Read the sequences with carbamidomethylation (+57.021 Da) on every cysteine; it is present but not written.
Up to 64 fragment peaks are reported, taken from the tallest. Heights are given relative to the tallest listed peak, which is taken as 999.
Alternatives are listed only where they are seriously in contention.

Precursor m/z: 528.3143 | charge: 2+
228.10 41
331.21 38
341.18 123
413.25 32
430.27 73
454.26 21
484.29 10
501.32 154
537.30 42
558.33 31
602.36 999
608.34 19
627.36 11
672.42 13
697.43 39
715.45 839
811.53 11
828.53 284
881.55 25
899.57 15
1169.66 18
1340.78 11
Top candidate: (fo)-GAALITAVGVR (0.90)
Modified residues: formylation on the N-terminus; Molecular formula: C46H82N14O14; Precursor mass error: +0.5 ppm; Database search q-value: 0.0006; From protein: Hexokinase-1 (Hk1, P17710); Species: Mus musculus; Order not shown by the fragments: G1-A2, G9-R11
Peak identities:
228.10 41 b3
331.21 38 y3
341.18 123 b4
413.25 32 y4-17
430.27 73 y4
454.26 21 b5
484.29 10 y5-17
501.32 154 y5
537.30 42 b6-18
558.33 31 unknown
602.36 999 y6
608.34 19 b7-18
627.36 11 unknown
672.42 13 unknown
697.43 39 y7-18
715.45 839 y7
811.53 11 unknown
828.53 284 y8
881.55 25 y9-18
899.57 15 y9
1169.66 18 unknown
1340.78 11 unknown

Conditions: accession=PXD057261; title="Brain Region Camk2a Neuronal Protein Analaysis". The sample material stems from Mus musculus. Digest: trypsin. Mass spectrometer: timsTOF Pro.